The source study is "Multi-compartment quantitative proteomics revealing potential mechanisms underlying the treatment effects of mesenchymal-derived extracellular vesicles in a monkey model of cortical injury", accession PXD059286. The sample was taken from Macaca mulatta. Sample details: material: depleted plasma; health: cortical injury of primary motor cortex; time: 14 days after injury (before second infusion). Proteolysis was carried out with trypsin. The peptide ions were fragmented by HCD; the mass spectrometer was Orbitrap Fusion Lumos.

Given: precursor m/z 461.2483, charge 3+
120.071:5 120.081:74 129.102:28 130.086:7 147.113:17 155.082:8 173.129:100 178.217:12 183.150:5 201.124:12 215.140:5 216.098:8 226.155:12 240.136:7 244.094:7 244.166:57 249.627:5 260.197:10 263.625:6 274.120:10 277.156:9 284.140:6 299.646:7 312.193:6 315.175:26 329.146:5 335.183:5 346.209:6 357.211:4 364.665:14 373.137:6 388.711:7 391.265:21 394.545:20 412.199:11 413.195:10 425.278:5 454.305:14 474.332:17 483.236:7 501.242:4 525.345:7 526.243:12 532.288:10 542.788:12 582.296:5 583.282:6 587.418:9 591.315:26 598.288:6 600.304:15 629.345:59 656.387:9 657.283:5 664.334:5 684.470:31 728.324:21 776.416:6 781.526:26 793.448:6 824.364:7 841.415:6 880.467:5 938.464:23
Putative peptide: SLPGFSHMAPLPK
Certainty: secure, 99%
Modified residues: none
Formula: C64H100N16O16S
Calculated mass: 1380.7224 Da
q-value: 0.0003
From protein: Apolipoprotein F (EGK_03804, A0A8J8YD62)
Location: 72-84
Protein's organism: Macaca mulatta
Precursor neutral mass: 1380.723 Da
Fragment assignments:
120.071 5 unknown
120.081 74 imm(F)
129.102 28 y1-H2O
130.086 7 y1-NH3
147.113 17 y1
155.082 8 unknown
173.129 100 a2
178.217 12 unknown
183.150 5 unknown
201.124 12 b2
215.140 5 unknown
216.098 8 unknown
226.155 12 y2-H2O
240.136 7 unknown
244.094 7 unknown
244.166 57 y2
249.627 5 unknown
260.197 10 unknown
263.625 6 unknown
274.120 10 unknown
277.156 9 unknown
284.140 6 unknown
299.646 7 unknown
312.193 6 unknown
315.175 26 unknown
329.146 5 unknown
335.183 5 unknown
346.209 6 unknown
357.211 4 unknown
364.665 14 unknown
373.137 6 unknown
388.711 7 y7-NH3^2
391.265 21 unknown
394.545 20 y11^3
412.199 11 unknown
413.195 10 unknown
425.278 5 unknown
454.305 14 y4
474.332 17 unknown
483.236 7 unknown
501.242 4 unknown
525.345 7 y5
526.243 12 internal-PGFSH
532.288 10 unknown
542.788 12 y10^2
582.296 5 y11-H2O^2
583.282 6 unknown
587.418 9 unknown
591.315 26 y11^2
598.288 6 unknown
600.304 15 unknown
629.345 59 unknown
656.387 9 y6
657.283 5 internal-PGFSHM
664.334 5 unknown
684.470 31 unknown
728.324 21 unknown
776.416 6 y7-NH3
781.526 26 unknown
793.448 6 y7
824.364 7 unknown
841.415 6 unknown
880.467 5 y8
938.464 23 unknown